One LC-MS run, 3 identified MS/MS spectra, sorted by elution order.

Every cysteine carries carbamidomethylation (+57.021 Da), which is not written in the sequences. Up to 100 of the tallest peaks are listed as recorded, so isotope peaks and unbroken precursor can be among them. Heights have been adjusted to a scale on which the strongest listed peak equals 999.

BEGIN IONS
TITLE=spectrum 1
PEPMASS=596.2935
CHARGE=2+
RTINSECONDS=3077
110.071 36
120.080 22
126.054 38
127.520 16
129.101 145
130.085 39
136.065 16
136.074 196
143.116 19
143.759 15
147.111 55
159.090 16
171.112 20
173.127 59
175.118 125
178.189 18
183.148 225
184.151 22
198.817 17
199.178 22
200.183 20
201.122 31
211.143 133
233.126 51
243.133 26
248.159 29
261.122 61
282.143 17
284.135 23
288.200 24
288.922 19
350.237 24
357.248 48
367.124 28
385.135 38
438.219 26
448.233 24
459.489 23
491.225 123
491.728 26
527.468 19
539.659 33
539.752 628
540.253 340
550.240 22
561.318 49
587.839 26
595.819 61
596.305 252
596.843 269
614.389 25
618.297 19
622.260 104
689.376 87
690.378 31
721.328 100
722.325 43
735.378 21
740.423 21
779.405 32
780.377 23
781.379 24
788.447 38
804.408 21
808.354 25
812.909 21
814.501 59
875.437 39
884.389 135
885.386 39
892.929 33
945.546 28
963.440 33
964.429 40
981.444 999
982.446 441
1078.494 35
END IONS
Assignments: 175.12: y1 +R, 622.26: y5, 721.33: y6 +V, 884.39: y7 +Y, 981.44: y8 +P, 491.23: y8²⁺, 1078.49: y9 +P, 539.75: y9²⁺, 211.14: b2 +LP, 963.44: y8-H2O, 183.15: a2, 233.13: int(PY-CO), 261.12: int(PY), 136.07: imm(Y), 184.15: a2 13C, 491.73: y8²⁺ 13C, 540.25: y9²⁺ 13C, 722.33: y6 13C, 885.39: y7 13C, 982.45: y8 13C
Interpretation: LPPYVSNMDR (prob. 99%)
Calculated mass: 1190.5754 Da
Bond coverage: 6 of 9
Precursor neutral mass: 1190.572 Da

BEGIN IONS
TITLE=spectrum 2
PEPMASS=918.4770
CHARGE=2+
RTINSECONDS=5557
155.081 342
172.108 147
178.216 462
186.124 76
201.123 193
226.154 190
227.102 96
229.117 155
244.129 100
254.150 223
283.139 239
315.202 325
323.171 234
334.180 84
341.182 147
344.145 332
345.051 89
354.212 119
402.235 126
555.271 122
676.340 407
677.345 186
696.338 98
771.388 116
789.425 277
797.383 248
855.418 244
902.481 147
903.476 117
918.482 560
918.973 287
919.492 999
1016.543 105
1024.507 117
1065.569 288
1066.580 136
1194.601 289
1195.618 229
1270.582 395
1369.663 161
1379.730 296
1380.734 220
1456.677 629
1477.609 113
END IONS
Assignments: 676.34: y6, 789.43: y7 +I, 1065.57: y9 +YI, 1194.60: y10 +E, 1379.73: y12 +GK, 229.12: b2 +DI, 344.15: b3 +D, 771.39: b7, 201.12: a2, 918.48: prec²⁺, 677.35: y6 13C, 1066.58: y9 13C, 1380.73: y12 13C
Interpretation: DIDIGKEYIIPSPGYR (prob. 90%)
Calculated mass: 1834.9465 Da
Bond coverage: 7 of 15
Precursor neutral mass: 1834.939 Da

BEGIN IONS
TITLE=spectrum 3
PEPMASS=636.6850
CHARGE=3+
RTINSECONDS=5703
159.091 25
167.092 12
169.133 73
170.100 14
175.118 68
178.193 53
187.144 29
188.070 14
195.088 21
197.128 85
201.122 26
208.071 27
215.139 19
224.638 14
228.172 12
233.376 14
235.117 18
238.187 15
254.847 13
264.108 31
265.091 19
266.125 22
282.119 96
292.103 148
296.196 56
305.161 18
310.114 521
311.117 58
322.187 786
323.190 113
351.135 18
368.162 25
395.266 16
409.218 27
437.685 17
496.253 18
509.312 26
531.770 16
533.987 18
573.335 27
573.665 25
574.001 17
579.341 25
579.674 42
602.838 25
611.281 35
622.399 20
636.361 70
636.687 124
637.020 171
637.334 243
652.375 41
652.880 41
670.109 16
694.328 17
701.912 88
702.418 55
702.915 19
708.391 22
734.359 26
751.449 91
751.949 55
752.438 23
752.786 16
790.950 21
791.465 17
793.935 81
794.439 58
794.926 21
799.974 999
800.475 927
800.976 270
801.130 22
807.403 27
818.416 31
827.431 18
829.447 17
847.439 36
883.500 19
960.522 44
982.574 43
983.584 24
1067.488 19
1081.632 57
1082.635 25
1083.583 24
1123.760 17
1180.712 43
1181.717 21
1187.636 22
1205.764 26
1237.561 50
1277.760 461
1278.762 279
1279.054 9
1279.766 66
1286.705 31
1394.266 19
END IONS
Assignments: 175.12: y1 +R, 322.19: y2 +F, 602.84: y10²⁺, 652.38: y11²⁺ +V, 701.91: y12²⁺ +V, 751.45: y13²⁺ +V, 799.97: y14²⁺ +P, 310.11: b3 +DGH, 818.42: b8, 579.34: b11²⁺ +ILI, 793.94: b15²⁺, 305.16: y2-NH3, 734.36: y6-NH3, 847.44: y7-NH3, 960.52: y8-NH3, 1187.64: y10-NH3, 1286.71: y11-NH3, 791.47: y14-NH3²⁺, 292.10: b3-H2O, 282.12: a3, 636.69: prec³⁺, 167.09: int(GH-CO), 169.13: int(PV-CO), 195.09: int(GH), 197.13: int(PV), 235.12: int(HP), 296.20: int(PVV), 395.27: int(PVVV), 311.12: b3 13C, 323.19: y2 13C, 637.02: prec³⁺ 13C, 652.88: y11²⁺ 13C, 702.42: y12²⁺ 13C, 702.92: y12²⁺ 13C2, 751.95: y13²⁺ 13C, 794.44: b15²⁺ 13C, 800.48: y14²⁺ 13C, 800.98: y14²⁺ 13C2
Interpretation: DGHPVVVNILIGRTDFR (prob. 99%)
Calculated mass: 1907.0377 Da
Bond coverage: 9 of 16
Precursor neutral mass: 1907.033 Da

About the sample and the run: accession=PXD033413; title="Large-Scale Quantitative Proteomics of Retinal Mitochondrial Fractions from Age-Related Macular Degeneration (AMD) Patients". The sample was prepared from Homo sapiens. Protease: trypsin. Recorded on Orbitrap Fusion Lumos.